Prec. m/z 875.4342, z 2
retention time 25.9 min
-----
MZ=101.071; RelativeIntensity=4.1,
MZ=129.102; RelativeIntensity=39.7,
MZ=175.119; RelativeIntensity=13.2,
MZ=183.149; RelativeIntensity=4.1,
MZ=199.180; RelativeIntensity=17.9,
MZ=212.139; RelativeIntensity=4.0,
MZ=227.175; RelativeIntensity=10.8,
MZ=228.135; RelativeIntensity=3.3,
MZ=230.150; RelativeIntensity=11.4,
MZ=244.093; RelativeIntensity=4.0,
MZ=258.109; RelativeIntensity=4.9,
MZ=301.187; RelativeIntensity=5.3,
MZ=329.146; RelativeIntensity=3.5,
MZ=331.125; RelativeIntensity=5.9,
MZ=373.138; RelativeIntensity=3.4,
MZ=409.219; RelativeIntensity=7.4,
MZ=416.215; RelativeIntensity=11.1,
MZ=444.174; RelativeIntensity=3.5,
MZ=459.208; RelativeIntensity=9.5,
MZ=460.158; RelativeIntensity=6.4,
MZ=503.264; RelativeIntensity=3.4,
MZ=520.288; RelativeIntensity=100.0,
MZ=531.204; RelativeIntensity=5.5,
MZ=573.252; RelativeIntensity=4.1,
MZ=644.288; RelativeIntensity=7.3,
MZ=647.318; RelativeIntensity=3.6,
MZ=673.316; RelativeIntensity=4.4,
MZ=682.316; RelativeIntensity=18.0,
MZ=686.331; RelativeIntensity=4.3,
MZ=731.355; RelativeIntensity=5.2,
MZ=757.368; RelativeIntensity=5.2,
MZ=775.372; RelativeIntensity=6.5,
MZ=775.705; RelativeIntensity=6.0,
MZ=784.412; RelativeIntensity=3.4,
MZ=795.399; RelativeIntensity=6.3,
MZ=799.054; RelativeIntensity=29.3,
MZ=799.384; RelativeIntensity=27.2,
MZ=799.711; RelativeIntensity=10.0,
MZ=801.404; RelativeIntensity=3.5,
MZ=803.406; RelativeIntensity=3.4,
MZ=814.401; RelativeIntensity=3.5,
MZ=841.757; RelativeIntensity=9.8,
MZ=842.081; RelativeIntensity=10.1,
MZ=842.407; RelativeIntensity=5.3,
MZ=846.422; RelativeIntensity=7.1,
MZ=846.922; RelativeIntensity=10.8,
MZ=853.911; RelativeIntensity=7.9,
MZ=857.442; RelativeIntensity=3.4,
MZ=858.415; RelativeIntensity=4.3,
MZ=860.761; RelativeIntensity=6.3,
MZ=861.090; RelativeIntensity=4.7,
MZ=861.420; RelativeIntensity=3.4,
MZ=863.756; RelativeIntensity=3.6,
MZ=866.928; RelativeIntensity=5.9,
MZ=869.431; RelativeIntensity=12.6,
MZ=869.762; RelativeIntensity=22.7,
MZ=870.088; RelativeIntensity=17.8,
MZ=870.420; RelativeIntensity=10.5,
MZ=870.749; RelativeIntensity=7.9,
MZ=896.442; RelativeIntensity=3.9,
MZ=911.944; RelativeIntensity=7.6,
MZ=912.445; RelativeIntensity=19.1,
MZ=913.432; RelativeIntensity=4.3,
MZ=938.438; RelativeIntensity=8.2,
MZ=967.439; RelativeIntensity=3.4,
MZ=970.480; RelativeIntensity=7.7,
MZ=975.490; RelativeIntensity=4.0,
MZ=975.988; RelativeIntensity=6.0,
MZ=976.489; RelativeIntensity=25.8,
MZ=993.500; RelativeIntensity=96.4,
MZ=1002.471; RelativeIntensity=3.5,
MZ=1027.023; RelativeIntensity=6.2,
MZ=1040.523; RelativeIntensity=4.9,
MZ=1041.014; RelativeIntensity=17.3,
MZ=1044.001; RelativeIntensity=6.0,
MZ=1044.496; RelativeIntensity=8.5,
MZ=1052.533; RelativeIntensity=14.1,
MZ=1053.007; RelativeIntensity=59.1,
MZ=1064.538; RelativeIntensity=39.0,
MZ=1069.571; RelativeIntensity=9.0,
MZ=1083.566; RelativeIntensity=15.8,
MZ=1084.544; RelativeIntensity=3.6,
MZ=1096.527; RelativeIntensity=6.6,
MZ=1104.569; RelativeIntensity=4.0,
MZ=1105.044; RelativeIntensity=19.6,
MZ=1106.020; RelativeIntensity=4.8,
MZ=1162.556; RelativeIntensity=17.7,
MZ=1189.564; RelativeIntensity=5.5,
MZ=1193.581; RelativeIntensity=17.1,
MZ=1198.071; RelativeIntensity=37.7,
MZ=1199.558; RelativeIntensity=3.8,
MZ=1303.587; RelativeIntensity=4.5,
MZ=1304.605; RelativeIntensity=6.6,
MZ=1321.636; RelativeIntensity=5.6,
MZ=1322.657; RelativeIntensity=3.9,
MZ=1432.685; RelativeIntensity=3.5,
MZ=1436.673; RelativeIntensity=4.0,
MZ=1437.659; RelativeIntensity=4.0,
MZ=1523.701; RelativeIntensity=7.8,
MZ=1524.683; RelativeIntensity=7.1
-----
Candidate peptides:
#1 LLSDQEAPTLGTDAYR (near certain, 99%)
Modifications: none
Formula: C75H120N20O28
Precursor error: -2.4 ppm
Bond coverage: 11 of 15
Protein: beta-N-acetylhexosaminidase (Amuc_2019, B2UP58)
Location: 58-73
Species: Akkermansia muciniphila
Residues whose order the peaks leave open: G11-D13, A14-Y15
Explained peaks:
y9	993.50
y10	1064.54
y6	682.32
a2	199.18
y11	1193.58
y1	175.12
b2	227.18
b9-NH3	938.44
y14	1523.70
y3	409.22
y12-NH3	1304.61
y7	795.40
internal-SDQ	331.13
precursor-NH3++	866.93
y12	1321.64
b7	757.37
b6	686.33
Imm-Q	101.07
y13	1436.67
y9-H2O	975.49
y8	896.44
internal-DQEA	444.17
internal-QEA	329.15
internal-DQE	373.14
Probable second peptide in the scan: TKADQEKMSNALGRLSEEDPTFR (3+, m/z 875.10): b2 230.15, b3 301.19, b4 416.22, y4 520.29, b6 673.32

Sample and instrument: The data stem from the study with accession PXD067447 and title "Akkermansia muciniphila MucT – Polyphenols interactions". Sample organism: Akkermansia muciniphila ATCC BAA-835. The sample: strain: MucT (ATCC BAA-835); material: cells; medium: basal medium; treatment: vehicle control; time: 21 h. Peptides were generated by digestion with trypsin. For these measurements the instrument was Orbitrap Exploris 480 and fragmentation was done by HCD.